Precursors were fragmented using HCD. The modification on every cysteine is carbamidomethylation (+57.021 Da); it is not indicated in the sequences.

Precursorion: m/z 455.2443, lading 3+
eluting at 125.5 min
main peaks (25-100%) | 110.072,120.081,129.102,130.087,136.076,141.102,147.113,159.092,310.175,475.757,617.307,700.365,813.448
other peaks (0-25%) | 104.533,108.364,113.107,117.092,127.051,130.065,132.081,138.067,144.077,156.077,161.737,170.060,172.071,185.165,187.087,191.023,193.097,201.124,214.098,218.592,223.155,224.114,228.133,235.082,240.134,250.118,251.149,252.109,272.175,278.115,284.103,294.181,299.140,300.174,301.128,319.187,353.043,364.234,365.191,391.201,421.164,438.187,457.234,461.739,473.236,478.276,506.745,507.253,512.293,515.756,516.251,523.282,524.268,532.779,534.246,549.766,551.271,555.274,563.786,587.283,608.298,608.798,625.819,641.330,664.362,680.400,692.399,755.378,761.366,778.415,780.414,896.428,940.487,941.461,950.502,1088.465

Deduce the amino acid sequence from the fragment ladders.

Precursor (3+) at m/z 455.2443: neutral mass 1362.711 Da.

y-ion series, C-terminus onward, starting at 19.018 (water plus a proton):
y1 147.113: +128.095 = K
y2 310.175: +163.062 = Y
y3 473.236: +163.061 = Y
y4 587.283: +114.047 = N
y5 700.365: +113.082 = L/I
y6 813.448: +113.083 = L/I
y7 950.502: +137.054 = H
Gap between the last y ion and the whole peptide (MH+): 413.22 = a gap, left open

b series, N-terminal end first, starting from the mass of a proton (1.007):
b2 300.174: +299.167 = a gap that could be L/I + W
b4 551.271: +251.097 = a gap that could be H + N
b5 664.362: +113.091 = L/I

Joining the ladders at b 300.174 and y 950.502: 114.05 = N

Partial sequence: <299.167>NHLLNYYK. I and L are not distinguished.

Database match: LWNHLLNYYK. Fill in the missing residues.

The gap of 299.167 is LW, calculated 299.163.
Calculated mass 1362.708 Da; observed 1362.711 Da.

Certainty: 0.99
Marked peaks: H immonium = 110.07 | y1-H2O = 129.10 | y1-NH3 = 130.09 | Y immonium = 136.08 | y1 = 147.11 | W immonium = 159.09 | int(HL-CO) = 223.16 | int(NH-CO) = 224.11 | int(LN) = 228.13 | int(NY-CO) = 250.12 | int(HL) = 251.15 | int(NH) = 252.11 | a2 = 272.18 | int(NY) = 278.12 | b2 = 300.17 | int(WN) = 301.13 | y2 = 310.18 | int(HLL) = 364.23 | int(NHL) = 365.19 | int(WNH) = 438.19 | y3 = 473.24 | y7++ = 475.76 | int(NHLL) = 478.28 | y8-NH3++ = 524.27 | y8++ = 532.78 | b4-NH3 = 534.25 | b4 = 551.27 | y4 = 587.28 | y9-NH3++ = 617.31 | y9++ = 625.82 | b5 = 664.36 | y5 = 700.37 | y6 = 813.45 | y7 = 950.50